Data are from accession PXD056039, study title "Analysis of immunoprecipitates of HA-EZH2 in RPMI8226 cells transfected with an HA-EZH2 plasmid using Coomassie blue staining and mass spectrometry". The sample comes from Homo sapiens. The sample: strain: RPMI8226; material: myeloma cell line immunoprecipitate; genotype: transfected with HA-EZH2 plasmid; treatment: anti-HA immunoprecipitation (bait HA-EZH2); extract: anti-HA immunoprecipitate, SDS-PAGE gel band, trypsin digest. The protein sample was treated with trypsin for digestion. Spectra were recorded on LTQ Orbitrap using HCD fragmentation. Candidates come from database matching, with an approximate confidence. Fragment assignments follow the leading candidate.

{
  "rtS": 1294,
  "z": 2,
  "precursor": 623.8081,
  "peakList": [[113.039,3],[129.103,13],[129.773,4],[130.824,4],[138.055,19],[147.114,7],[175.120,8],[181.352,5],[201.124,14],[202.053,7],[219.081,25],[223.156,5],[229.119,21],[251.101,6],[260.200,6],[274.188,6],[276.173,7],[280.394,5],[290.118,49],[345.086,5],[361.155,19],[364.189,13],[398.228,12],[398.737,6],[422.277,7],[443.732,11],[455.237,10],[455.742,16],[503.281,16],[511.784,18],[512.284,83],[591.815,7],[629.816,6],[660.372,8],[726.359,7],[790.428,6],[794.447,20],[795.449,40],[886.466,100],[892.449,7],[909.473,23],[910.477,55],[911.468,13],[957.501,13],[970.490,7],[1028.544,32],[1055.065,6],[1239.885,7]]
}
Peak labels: y1 +R at 175.12; y2 +V at 274.19; y6 at 660.37; y8 +PE at 886.47; y8^2 at 443.73; y9 +A at 957.50; y10 +A at 1028.54; b2 +AM[Oxidation] at 219.08; b3 +A at 290.12; b4 +A at 361.16; precursor-64^2 at 591.82
Call: AM[Oxidation]AAPESGLEVR
Certainty: confident, 99%
Close rivals: none close
Modified residues: oxidation on M2
Precursor error: -0.6 ppm
Intensity explained: 35%
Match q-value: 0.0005
Protein: Segment polarity protein dishevelled homolog DVL-2 (DVL2, O14641)
Position in protein: 429-440
Organism: Homo sapiens